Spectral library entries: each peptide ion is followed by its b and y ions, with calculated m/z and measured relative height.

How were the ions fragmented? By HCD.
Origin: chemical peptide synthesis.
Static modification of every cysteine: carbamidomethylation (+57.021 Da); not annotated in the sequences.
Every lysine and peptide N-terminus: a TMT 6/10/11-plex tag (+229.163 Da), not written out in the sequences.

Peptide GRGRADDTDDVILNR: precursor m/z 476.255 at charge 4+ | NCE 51
175.119 (90) <y1> / 219.477 (12) <b4^3>
222.150 (5) <b2^2> / 250.661 (2) <b3^2>
258.169 (2) <y4^2> / 281.498 (70) <b6^3>
287.192 (4) <b1> / 289.162 (38) <y2>
307.703 (18) <y5^2> / 319.840 (52) <b7^3>
328.711 (8) <b4^2> / 353.523 (3) <b8^3>
364.230 (12) <b5^2> / 391.865 (18) <b9^3>
402.246 (100) <y3> / 421.743 (38) <b6^2>
430.207 (9) <b10^3> / 479.257 (30) <b7^2>
500.314 (6) <b3> / 515.330 (51) <y4>
529.781 (6) <b8^2> / 539.276 (2) <y14^3>
587.294 (20) <b9^2> / 588.281 (4) <y10^2>
614.398 (8) <y5> / 623.799 (2) <y11^2>
644.808 (10) <b10^2> / 729.425 (3) <y6>
808.411 (3) <y14^2>

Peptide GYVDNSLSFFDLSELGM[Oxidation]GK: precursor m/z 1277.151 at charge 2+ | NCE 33
287.192 (22) <b1> / 376.276 (30) <y1>
433.297 (43) <y2> / 450.255 (39) <b2>
549.323 (30) <b3> / 580.333 (4) <y3>
637.354 (26) <y4> / 664.350 (100) <b4>
750.438 (13) <y5> / 778.393 (30) <b5>
865.425 (30) <b6> / 879.481 (9) <y6>
966.513 (13) <y7> / 978.509 (35) <b7>
1065.541 (26) <b8> / 1079.597 (22) <y8>
1194.624 (13) <y9> / 1212.610 (17) <b9>
1341.692 (9) <y10> / 1359.678 (9) <b10>
1474.705 (35) <b11> / 1587.789 (9) <b12>

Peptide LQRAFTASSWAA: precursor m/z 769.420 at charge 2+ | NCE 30
161.092 (8) <y2> / 343.254 (9) <b1>
347.171 (5) <y3> / 471.313 (2) <b2>
473.787 (3) <b6^2> / 509.306 (6) <b7^2>
552.822 (12) <b8^2> / 596.338 (55) <b9^2>
627.414 (3) <b3> / 689.377 (83) <b10^2>
724.896 (100) <b11^2> / 845.519 (3) <b5>
946.567 (2) <b6> / 1017.604 (6) <b7>
1104.636 (8) <b8> / 1191.668 (24) <b9>
1195.585 (3) <y11> / 1377.748 (4) <b10>

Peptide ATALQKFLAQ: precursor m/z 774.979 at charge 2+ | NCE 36
147.076 (3) <y1> / 218.114 (3) <y2>
301.207 (34) <b1> / 402.255 (23) <b2>
473.292 (28) <b3> / 536.350 (49) <b6^2>
586.376 (26) <b4> / 609.884 (85) <b7^2>
666.426 (100) <b8^2> / 701.945 (79) <b9^2>
714.435 (24) <b5> / 835.524 (21) <y5>
963.582 (12) <y6> / 1071.693 (3) <b6>
1076.667 (9) <y7> / 1147.704 (10) <y8>
1218.761 (3) <b7> / 1248.751 (20) <y9>

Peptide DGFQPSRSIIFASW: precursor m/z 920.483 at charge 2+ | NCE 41
205.097 (49) <y1> / 292.129 (45) <y2>
345.197 (61) <b1> / 363.166 (2) <y3>
402.219 (31) <b2> / 509.269 (28) <b7^2>
549.287 (47) <b3> / 552.785 (31) <b8^2>
609.327 (33) <b9^2> / 665.869 (34) <b10^2>
677.346 (100) <b4> / 739.404 (19) <b11^2>
774.398 (2) <b5> / 774.922 (8) <b12^2>
818.438 (3) <b13^2> / 861.430 (8) <b6>
979.536 (2) <y8> / 1017.531 (2) <b7>
1104.564 (2) <b8> / 1163.621 (12) <y10>
1217.648 (3) <b9> / 1291.679 (4) <y11>
1330.732 (2) <b10> / 1495.769 (7) <y13>

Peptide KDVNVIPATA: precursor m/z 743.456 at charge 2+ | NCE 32
191.103 (15) <y2> / 262.140 (3) <y3>
359.193 (32) <y4> / 472.277 (3) <y5>
507.821 (100) <b5^2> / 564.363 (66) <b6^2>
587.428 (3) <b1> / 612.889 (3) <b7^2>
648.408 (5) <b8^2> / 702.455 (4) <b2>
801.523 (1) <b3> / 915.566 (8) <b4>
1014.635 (15) <b5> / 1127.719 (15) <b6>

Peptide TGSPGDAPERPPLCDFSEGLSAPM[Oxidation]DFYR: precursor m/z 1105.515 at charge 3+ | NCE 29
175.119 (11) <y1> / 331.218 (6) <b1>
388.239 (6) <b2> / 475.271 (28) <b3>
485.251 (44) <y3> / 599.307 (17) <b10^2>
744.373 (100) <b6> / 815.410 (11) <b7>
890.430 (50) <b15^2> / 1072.002 (11) <b18^2>
1100.513 (17) <b19^2> / 1157.055 (6) <b20^2>
1172.541 (6) <y10> / 1200.571 (11) <b21^2>
1236.089 (17) <b22^2> / 1286.086 (44) <y22^2>
1388.615 (17) <y12> / 1415.647 (11) <b25^2>
1535.683 (11) <y13>

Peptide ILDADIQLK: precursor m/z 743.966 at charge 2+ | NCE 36
343.254 (72) <b1> / 376.276 (69) <y1>
456.338 (31) <b2> / 489.360 (41) <y2>
571.365 (97) <b3> / 617.418 (36) <y3>
642.402 (15) <b4> / 730.502 (65) <y4>
757.429 (100) <b5> / 845.529 (19) <y5>
870.513 (31) <b6> / 916.567 (65) <y6>
998.572 (42) <b7> / 1031.593 (36) <y7>
1111.656 (22) <b8> / 1144.677 (58) <y8>

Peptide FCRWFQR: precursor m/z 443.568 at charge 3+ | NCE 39
175.119 (100) <y1> / 303.178 (3) <y2>
347.189 (6) <b3^2> / 377.239 (3) <b1>
440.228 (2) <b4^2> / 450.246 (6) <y3>
476.732 (1) <y6^2> / 513.763 (2) <b5^2>
537.269 (2) <b2> / 636.325 (4) <y4>